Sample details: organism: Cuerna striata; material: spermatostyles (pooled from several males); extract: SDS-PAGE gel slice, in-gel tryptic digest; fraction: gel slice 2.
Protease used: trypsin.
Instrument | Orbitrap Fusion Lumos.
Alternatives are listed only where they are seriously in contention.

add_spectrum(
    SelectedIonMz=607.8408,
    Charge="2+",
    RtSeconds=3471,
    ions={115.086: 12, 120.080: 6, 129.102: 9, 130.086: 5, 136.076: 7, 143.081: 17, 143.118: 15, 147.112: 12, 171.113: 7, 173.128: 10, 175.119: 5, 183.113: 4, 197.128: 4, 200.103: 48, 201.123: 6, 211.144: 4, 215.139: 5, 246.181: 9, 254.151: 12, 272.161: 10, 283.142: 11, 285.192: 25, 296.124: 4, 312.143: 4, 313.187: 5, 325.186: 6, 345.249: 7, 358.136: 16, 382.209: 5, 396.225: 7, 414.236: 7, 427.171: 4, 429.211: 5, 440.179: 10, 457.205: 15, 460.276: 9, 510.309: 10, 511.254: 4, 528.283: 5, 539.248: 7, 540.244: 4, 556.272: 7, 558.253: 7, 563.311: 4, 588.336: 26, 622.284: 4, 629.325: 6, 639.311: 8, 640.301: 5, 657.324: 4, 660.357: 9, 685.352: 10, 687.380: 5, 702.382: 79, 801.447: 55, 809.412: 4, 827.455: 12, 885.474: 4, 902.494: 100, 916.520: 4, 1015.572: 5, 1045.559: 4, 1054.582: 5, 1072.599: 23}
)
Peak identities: a2 115.086, y1-H2O 129.102, y1-NH3 130.086, b2 143.081, int GL-CO 143.118, y1 147.112, int GL 171.113, int TV-CO 173.128, int TV-H2O 183.113, int LT-H2O 197.128, b3 200.103, int TV 201.123, int LT 215.139, y2 246.181, int GLT-H2O 254.151, int GLT 272.161, a4 285.192, b4 313.187, y3 345.249, int NGAD 358.136, b5-H2O 396.225, b5 414.236, y4 460.276, y12-H2O++ 563.311, y6 588.336, y7-NH3 685.352, y7 702.382, y8 801.447, y9-NH3 885.474, y9 902.494, y10 1015.572, y11-H2O 1054.582, y11 1072.599
Leading candidate: AAGLTVNGADVVK
Confidence: 99%
Chemical formula: C52H91N15O18; Calculated mass: 1213.6667 Da; Precursor error: +0.3 ppm; Intensity explained: 75%; Bonds covered: 10 of 12; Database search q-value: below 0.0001; Source protein: FAS1 domain-containing protein (g.37768, A0A1B6ETK5); Position in protein: 279-291; Neutral mass: 1213.667 Da; Order not shown by the fragments: G8-A9